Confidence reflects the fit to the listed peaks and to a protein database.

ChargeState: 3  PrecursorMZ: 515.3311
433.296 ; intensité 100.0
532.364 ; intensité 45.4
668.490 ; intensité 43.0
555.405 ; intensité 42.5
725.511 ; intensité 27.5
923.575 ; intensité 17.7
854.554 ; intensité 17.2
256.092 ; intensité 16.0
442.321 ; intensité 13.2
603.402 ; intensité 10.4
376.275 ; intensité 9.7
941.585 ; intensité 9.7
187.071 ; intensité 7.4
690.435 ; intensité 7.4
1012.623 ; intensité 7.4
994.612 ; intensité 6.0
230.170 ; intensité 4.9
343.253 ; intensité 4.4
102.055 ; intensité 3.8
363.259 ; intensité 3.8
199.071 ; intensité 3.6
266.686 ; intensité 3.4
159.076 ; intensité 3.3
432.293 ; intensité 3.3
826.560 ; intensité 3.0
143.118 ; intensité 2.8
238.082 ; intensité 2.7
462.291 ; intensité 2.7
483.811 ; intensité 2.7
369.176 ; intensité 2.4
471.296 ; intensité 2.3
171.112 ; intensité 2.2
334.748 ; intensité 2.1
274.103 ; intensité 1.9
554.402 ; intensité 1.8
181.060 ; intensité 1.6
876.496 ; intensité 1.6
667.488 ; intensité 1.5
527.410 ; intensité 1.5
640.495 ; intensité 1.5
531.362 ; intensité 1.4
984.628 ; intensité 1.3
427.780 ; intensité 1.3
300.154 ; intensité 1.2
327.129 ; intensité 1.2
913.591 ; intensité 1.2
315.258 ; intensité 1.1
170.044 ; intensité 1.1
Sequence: [TMT6plex]-LVLLGESAVGK[TMT6plex]
Confidence: very high
Mods: a TMT 6/10/11-plex tag on the N-terminus and a TMT 6/10/11-plex tag on K11; Molecular formula: C65[13C]8H128N14[15N]2O19; Monoisotopic mass: 1542.9751 Da; Mass error: -2.3 ppm; Bonds covered: 10 of 10; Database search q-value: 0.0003; Neutral mass: 1542.971 Da
Peak assignments: 376.275 (y1), 433.296 (y2), 532.364 (y3), 266.686 (y3++), 603.402 (y4), 690.435 (y5), 876.496 (y7), 343.253 (b1), 442.321 (b2), 555.405 (b3), 668.490 (b4), 725.511 (b5), 854.554 (b6), 941.585 (b7), 1012.623 (b8), 923.575 (b7-H2O), 994.612 (b8-H2O), 315.258 (a1), 527.410 (a3), 640.495 (a4), 826.560 (a6), 913.591 (a7), 984.628 (a8), 143.118 (internal-LG-CO), 159.076 (internal-SA), 171.112 (internal-LG), 187.071 (internal-GE), 256.092 (internal-GES-H2O), 274.103 (internal-GES), 300.154 (internal-LGE), 102.055 (E immonium), 230.170 (intact tag)

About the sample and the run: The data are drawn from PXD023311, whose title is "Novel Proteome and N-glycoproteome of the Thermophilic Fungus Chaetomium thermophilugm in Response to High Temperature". This sample is of Thermochaetoides thermophila origin. Sample conditions: strain: CGMCC 3.17990; material: mycelium; medium: CCM medium; time: 3 days growth; temperature: 30, 50 and 55 °C mixed in one TMT set; fraction: 18. The peptides result from digestion with trypsin. MS instrument: Q Exactive Plus | fragmentation: HCD.